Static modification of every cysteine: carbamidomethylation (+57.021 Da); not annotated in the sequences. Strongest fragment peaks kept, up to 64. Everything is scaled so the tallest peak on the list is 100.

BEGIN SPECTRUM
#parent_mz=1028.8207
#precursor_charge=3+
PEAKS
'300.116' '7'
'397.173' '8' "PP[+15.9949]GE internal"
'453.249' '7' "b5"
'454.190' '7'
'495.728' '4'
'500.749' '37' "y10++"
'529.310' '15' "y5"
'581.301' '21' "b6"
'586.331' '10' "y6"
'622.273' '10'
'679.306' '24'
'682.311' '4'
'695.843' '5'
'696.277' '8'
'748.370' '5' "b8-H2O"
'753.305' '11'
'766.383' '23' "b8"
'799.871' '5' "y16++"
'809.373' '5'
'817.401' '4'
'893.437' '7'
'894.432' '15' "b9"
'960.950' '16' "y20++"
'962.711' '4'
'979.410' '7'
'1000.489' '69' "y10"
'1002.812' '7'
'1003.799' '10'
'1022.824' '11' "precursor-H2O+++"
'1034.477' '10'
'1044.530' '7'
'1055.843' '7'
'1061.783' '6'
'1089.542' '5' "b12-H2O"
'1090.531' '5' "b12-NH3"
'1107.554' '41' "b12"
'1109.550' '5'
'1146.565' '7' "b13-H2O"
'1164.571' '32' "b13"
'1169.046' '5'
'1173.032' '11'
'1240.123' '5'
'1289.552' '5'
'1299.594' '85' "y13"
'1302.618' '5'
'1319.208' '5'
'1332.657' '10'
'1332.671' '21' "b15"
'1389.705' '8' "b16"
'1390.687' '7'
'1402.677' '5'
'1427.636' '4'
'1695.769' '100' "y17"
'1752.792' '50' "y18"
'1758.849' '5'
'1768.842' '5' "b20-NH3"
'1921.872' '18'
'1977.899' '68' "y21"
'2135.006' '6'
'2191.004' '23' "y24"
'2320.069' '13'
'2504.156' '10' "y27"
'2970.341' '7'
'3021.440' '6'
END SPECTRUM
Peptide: GPQGLQGQQGGVGPAGPP[+15.9949]GEP[+15.9949]GEP[+15.9949]GPM[+15.9949]GPIGSR
How sure: very low, 25%
Competing matches: GPQGLQGQQGGVGPAGPP[+15.9949]GEP[+15.9949]GEP[+15.9949]GP[+15.9949]MGPIGSR, very low, 10%; anything else, moderate, 65%
The doubt is over which residue is modified.

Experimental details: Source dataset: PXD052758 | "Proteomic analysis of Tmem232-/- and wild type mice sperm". Taxon: Mus musculus. Protein digestion was performed with trypsin. Instrument for these spectra: timsTOF Pro. Note that fragments of known charge are reported as if singly charged.